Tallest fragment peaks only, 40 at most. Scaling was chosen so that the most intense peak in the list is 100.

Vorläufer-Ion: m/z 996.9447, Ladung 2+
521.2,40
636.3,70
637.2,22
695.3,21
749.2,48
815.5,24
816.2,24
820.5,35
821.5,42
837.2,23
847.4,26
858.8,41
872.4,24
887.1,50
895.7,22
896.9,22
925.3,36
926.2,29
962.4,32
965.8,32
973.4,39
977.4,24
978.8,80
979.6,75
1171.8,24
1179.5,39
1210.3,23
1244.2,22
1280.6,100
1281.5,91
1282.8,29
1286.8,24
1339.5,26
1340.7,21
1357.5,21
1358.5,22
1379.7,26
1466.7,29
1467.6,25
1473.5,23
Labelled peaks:
| m/z | ion |
|---|---|
| 521.2 | y4 |
| 636.3 | y5 |
| 637.2 | y5 13C |
| 695.3 | b6-H2O |
| 749.2 | y6 |
| 815.5 | y14²⁺ |
| 820.5 | y7 |
| 1179.5 | y10 |
| 1280.6 | y11 |
| 1281.5 | y11 13C |
| 1339.5 | b12-H2O |
| 1340.7 | b12-H2O 13C |
| 1357.5 | b12 |
| 1358.5 | b12 13C |
| 1379.7 | y12 |
| 1466.7 | y13 |
| 1467.6 | y13 13C |
Shortlist:
1) AEYYSVTDDEALDAFQR (prob. 99%)
Matched intensity: 46%
Bonds covered: 9 of 16
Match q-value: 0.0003
Neutral mass: 1991.875 Da
Residues whose order the peaks leave open: A1-Y3, D8-E10, A14-R17

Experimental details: Taxon: Ceratopteris richardii. The sample: run type: fraction series; material: frond extract; extract: native extract, size exclusion chromatography. Proteolysis was carried out with trypsin. The spectra were recorded on Orbitrap Fusion. Low-resolution MS/MS; allow 0.5 m/z on fragment masses.